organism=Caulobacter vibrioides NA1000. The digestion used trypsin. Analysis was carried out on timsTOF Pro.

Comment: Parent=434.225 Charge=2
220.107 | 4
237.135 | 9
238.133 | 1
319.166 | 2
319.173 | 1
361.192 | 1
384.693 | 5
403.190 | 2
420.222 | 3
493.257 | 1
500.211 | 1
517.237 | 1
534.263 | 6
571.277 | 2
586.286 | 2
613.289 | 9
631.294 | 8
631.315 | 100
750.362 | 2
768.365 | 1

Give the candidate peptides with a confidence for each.
* VHPNTGSR [almost certain, 99%]

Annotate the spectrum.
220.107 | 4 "none"
237.135 | 9 "b2"
238.133 | 1 "none"
319.166 | 2 "none"
319.173 | 1 "y3"
361.192 | 1 "none"
384.693 | 5 "y7++"
403.190 | 2 "y4-NH3"
420.222 | 3 "y4"
493.257 | 1 "none"
500.211 | 1 "none"
517.237 | 1 "y5-NH3"
534.263 | 6 "y5"
571.277 | 2 "none"
586.286 | 2 "none"
613.289 | 9 "none"
631.294 | 8 "none"
631.315 | 100 "y6"
750.362 | 2 "y7-H2O"
768.365 | 1 "none"

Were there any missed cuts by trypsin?
No missed sites.

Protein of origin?
Small ribosomal subunit protein bS20 (rpsT, B8GWW4), residues 67 to 74.